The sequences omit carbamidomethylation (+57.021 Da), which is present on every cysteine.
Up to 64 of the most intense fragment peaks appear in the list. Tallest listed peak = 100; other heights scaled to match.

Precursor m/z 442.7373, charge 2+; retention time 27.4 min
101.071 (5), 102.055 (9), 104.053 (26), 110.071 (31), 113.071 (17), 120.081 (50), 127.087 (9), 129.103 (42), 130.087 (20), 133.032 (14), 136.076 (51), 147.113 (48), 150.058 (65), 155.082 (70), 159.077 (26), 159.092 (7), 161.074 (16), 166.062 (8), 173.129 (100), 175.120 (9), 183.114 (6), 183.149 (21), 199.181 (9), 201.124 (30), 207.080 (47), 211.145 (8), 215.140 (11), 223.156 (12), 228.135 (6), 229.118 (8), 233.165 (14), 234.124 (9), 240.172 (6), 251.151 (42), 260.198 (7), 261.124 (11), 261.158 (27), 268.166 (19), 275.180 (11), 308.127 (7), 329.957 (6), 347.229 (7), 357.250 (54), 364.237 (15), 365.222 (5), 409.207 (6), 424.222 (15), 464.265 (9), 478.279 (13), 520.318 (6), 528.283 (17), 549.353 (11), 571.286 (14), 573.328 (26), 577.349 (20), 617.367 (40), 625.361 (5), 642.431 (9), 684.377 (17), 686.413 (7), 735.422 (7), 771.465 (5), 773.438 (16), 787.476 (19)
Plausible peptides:
  LHIGGVTGM - 99%
PTMs: none
Chemical formula: C38H65N11O11S
Precursor error: +1.7 ppm
Share of listed intensity explained: 23%
Bond coverage: 6 of 8
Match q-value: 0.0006
Precursor neutral mass: 883.460 Da
Termini: one end was not made by the enzyme
Residues whose order the peaks leave open: L1-H2
Fragment ions: 150.058 y1; 207.080 y2; 308.127 y3; 251.151 b2; 364.237 b3; 478.279 b5; 577.349 b6; 735.422 b8; 223.156 a2; 549.353 a6; 228.135 internal-IGG; 104.053 immonium M; 110.071 immonium H

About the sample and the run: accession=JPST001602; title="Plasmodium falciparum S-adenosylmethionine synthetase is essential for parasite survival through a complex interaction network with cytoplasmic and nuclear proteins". Sample conditions: organism: Plasmodium falciparum; strain: NF54; extract: streptavidin pull-down of biotinylated proteins; method: nanoLC-MS/MS Orbitrap Exploris 480 DDA positive mode. Peptides were produced with trypsin as the protease. Peptides were fragmented with HCD.